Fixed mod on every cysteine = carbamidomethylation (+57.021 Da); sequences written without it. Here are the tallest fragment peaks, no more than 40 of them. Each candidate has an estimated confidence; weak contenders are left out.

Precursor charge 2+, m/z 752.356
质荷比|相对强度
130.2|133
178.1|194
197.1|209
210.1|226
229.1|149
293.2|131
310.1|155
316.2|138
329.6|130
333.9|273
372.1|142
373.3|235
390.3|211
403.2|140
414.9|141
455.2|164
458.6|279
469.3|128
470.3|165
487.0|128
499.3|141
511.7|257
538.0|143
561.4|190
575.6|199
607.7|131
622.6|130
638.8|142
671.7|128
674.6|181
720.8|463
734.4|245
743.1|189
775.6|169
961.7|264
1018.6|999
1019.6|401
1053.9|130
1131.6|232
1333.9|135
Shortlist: {"LGSDLGGEAEGGAGTGR": "90%"}
PTMs: none | Elemental formula: C59H98N20O26 | Share of listed intensity explained: 36% | Backbone bonds with an ion: 7 of 16 | From protein: Uncharacterized protein (DR_0877, Q9RVZ3) | Position in protein: 82-98 | Precursor neutral mass: 1502.697 Da
Annotation: 1018.6 y12 | 1019.6 y12 isotope | 961.7 y11 | 373.3 b4 | 1131.6 y13 | 390.3 y4 | 575.6 y7 | 775.6 y9 | 316.2 y3-NH3 | 1333.9 y15

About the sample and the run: Protease: trypsin. The fragmentation method was HCD. Expect fragment mass errors of up to 0.5 m/z.